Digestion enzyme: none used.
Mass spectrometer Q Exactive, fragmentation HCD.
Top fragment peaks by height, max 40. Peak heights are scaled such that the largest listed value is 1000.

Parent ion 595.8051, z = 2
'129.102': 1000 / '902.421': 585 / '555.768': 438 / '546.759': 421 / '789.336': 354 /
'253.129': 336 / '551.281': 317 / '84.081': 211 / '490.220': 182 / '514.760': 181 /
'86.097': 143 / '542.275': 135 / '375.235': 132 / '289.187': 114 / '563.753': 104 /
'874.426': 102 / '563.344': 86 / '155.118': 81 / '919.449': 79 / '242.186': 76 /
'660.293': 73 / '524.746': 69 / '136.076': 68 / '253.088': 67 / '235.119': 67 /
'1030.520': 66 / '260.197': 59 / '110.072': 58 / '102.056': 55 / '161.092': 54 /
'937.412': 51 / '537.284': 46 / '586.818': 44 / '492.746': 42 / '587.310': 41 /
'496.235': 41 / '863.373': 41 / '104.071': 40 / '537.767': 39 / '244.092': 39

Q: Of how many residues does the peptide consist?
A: It has 11 residues.

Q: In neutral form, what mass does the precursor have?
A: A neutral mass of 1189.596 Da follows from (m/z − 1.00728) × 2.

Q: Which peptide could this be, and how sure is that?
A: REASSEELKAA [99%]

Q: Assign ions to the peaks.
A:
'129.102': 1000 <?> / '902.421': 585 <b(8)> / '555.768': 438 <?> / '546.759': 421 <?> / '789.336': 354 <b(7)> /
'253.129': 336 <?> / '551.281': 317 <b(10)²⁺> / '84.081': 211 <K-NH3 immonium> / '490.220': 182 <?> / '514.760': 181 <?> /
'86.097': 143 <L/I immonium> / '542.275': 135 <b(10)-H2O²⁺> / '375.235': 132 <?> / '289.187': 114 <y(3)> / '563.753': 104 <?> /
'874.426': 102 <a(8)> / '563.344': 86 <?> / '155.118': 81 <?> / '919.449': 79 <?> / '242.186': 76 <?> /
'660.293': 73 <b(6)> / '524.746': 69 <?> / '136.076': 68 <?> / '253.088': 67 <?> / '235.119': 67 <?> /
'1030.520': 66 <b(9)> / '260.197': 59 <?> / '110.072': 58 <?> / '102.056': 55 <E immonium> / '161.092': 54 <y(2)> /
'937.412': 51 <?> / '537.284': 46 <?> / '586.818': 44 <?> / '492.746': 42 <?> / '587.310': 41 <?> /
'496.235': 41 <?> / '863.373': 41 <?> / '104.071': 40 <?> / '537.767': 39 <?> / '244.092': 39 <?>

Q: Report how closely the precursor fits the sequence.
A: The calculated m/z is 595.8042, so the error is +1.5 ppm.

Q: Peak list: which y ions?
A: y2 and y3.

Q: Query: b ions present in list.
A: b6, b7, b8, b9 and b10.

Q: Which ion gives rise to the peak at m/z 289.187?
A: The identity of the m/z 289.187 peak is y(3): the last 3 residues (KAA), charge 1+.